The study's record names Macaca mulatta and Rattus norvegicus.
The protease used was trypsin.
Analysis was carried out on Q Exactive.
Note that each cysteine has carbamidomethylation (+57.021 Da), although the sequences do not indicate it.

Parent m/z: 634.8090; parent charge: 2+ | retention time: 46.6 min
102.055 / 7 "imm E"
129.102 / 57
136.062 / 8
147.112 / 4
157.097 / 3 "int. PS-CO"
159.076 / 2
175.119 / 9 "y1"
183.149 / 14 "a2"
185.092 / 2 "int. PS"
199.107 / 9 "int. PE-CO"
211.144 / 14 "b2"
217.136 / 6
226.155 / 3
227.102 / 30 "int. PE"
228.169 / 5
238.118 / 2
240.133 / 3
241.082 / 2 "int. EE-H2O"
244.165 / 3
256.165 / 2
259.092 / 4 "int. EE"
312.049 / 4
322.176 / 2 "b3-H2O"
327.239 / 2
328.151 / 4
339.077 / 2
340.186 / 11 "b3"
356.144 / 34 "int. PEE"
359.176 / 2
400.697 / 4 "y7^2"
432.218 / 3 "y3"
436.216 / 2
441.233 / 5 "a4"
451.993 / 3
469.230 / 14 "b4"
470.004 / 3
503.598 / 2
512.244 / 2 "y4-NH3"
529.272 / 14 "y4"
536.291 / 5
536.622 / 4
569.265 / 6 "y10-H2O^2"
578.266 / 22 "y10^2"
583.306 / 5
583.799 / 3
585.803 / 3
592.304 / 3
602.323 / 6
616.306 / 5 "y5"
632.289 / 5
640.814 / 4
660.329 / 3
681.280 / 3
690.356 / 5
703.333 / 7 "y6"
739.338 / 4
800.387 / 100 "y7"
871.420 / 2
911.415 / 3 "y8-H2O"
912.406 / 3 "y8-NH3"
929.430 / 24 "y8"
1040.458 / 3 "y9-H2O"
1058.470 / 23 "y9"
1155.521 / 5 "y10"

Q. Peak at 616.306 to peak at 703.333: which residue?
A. The gap amounts to 87.027; the matching residue is serine (S) at residue mass 87.032.

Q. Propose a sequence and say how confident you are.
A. LPEEPSSPQER 99%

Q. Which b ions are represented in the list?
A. b2, b3 and b4.

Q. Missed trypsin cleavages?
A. None present.

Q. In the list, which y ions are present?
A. y1, y3, y4, y5, y6, y7, y8, y9 and y10.